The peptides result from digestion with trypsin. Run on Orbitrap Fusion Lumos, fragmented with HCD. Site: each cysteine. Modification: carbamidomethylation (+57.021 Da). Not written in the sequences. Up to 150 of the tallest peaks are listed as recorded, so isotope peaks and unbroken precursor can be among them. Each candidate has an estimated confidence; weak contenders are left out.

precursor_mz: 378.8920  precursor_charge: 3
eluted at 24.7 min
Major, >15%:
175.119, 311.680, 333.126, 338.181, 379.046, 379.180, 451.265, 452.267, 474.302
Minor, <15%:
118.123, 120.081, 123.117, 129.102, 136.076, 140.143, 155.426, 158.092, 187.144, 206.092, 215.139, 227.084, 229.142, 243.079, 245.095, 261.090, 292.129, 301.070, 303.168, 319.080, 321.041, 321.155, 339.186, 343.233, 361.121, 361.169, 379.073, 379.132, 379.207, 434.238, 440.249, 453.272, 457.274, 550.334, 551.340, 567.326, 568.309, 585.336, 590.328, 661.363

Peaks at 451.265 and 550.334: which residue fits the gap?
That is a gap of 99.069, so it matches valine (V) (residue mass 99.068).

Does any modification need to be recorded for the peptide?
The answer is no.

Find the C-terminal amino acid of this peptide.
It is arginine (R).

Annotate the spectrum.
175.119 = y1, 338.181 = y2, 451.265 = y3, 550.334 = y4, 343.233 = b3, 457.274 = b4, 229.142 = b4++, 585.336 = b5, 158.092 = y1-NH3, 321.155 = y2-NH3, 434.238 = y3-NH3, 661.363 = y5-NH3, 440.249 = b4-NH3, 567.326 = b5-H2O, 568.309 = b5-NH3, 187.144 = internal TL-CO, 215.139 = internal TL, 136.076 = Y immonium, 339.186 = y2 isotope, 452.267 = y3 isotope, 453.272 = y3 2nd isotope, 551.340 = y4 isotope

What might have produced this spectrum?
1. KTLNQVLYR 0.99

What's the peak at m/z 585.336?
Ion: b5. m/z: 585.336. Corresponds to the first 5 residues (KTLNQ), charge 1+.

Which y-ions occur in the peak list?
y1, y2, y3 and y4.

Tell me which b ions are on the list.
b3, b4 and b5.

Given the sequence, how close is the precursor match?
With a calculated m/z of 378.8925, the error comes to -1.3 ppm.